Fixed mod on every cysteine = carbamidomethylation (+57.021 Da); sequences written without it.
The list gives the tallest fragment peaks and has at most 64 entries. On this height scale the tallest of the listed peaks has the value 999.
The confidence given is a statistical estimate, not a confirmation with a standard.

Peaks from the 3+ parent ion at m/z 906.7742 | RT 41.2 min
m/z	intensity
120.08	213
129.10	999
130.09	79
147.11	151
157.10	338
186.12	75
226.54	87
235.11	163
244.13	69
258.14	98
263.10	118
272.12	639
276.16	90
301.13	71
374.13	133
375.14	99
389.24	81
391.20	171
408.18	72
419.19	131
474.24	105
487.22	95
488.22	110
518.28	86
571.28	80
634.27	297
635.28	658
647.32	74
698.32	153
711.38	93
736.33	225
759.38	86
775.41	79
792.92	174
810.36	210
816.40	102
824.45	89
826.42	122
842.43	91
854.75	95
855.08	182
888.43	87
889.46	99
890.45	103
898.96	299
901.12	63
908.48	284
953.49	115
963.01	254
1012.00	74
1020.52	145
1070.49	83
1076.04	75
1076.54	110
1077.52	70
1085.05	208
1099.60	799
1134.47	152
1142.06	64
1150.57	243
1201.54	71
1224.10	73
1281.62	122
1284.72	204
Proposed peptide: GVDFMEDKPDYHGKPLNKEELEK (very high)
Modifications: none | Monoisotopic mass: 2717.3007 Da | Error: +0.0 ppm | Bond coverage: 17 of 22 | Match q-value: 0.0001 | Protein: Transketolase (Ferpe_1960, H9UER5) | Protein's organism: Fervidobacterium pennivorans | Precursor neutral mass: 2717.301 Da | Residues the ladder does not order: G1-V2, P9-D10, Y11-H12, G13-K14, P15-L16
Matched peaks: 120.08 immonium F, 129.10 a2, 130.09 y1-NH3, 147.11 y1, 157.10 b2, 186.12 int(GK), 235.11 int(DF-CO), 244.13 a3, 258.14 y2-H2O, 263.10 int(DF), 272.12 b3, 276.16 y2, 301.13 int(YH), 389.24 y3, 391.20 a4, 419.19 b4, 518.28 y4, 647.32 y5, 698.32 int(PDYHGK), 775.41 y6, 792.92 y13(2+), 810.36 b14(2+), 816.40 y20(3+), 889.46 y7, 890.45 y15-NH3(2+), 898.96 y15(2+), 963.01 y16(2+), 1020.52 y17(2+), 1076.04 y18-H2O(2+), 1076.54 y18-H2O(2+) M+1, 1085.05 y18(2+), 1099.60 y9, 1134.47 b10, 1150.57 y19(2+), 1224.10 y20(2+), 1281.62 y21(2+), 1284.72 y11

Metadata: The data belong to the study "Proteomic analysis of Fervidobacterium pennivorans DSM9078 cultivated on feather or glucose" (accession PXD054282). The specimen is from Fervidobacterium pennivorans DSM 9078. Proteins were extracted by bead-beating, briefly run into SDS-PAGE as a single band, alkylated and digested with trypsin. Peptides were analysed on an Orbitrap Exploris 480 in data-dependent mode and quantified by spectral counting. The sample: strain: DSM 9078; genome: CP003260. Peptides were produced with trypsin as the protease. Instrument of acquisition: Orbitrap Exploris 480.